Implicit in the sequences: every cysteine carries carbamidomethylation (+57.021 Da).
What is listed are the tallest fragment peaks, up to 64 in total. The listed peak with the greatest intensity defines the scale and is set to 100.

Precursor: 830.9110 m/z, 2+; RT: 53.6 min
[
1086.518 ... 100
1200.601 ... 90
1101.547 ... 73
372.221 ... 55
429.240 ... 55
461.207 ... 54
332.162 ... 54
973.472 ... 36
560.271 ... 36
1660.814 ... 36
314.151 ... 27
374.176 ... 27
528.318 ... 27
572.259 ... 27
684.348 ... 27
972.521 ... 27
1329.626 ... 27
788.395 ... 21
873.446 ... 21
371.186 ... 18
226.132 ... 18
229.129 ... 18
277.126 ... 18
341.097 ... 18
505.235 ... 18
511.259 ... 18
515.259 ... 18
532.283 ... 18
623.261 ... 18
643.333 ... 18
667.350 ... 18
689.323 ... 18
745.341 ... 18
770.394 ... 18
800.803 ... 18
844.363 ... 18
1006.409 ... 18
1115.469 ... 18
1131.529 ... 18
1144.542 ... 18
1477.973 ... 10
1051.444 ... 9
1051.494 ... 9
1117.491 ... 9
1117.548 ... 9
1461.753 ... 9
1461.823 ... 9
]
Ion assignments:
ion	m/z
b3-H2O+	314.151
b3+	332.162
y3+	372.221
y4+	429.240
b4+	461.207
internal-FEVE	505.235
y5+	528.318
b5+	560.271
b6+	689.323
b7+	788.395
y8+	873.446
y10+	1101.547
b10-H2O+	1115.469
y11+	1200.601
precursor+	1660.814
Putative IDs: {"SPFEVEVSEEVGPQK": 0.99}
Mods: none; Molecular formula: C73H113N17O27; Calculated monoisotopic mass: 1659.7992 Da; Mass error: +5.0 ppm; Intensity explained: 48%; Observed mass: 1659.807 Da

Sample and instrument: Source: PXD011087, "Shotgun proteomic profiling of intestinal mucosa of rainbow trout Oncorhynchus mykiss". The specimen is from Oncorhynchus mykiss. The sample: material: posterior intestinal mucosa; treatment: mock exposure (sterile tryptic soya broth); time: 3 days post exposure; extract: FASP tryptic digest. Peptides were produced with trypsin as the protease. Spectra were acquired on TripleTOF 5600.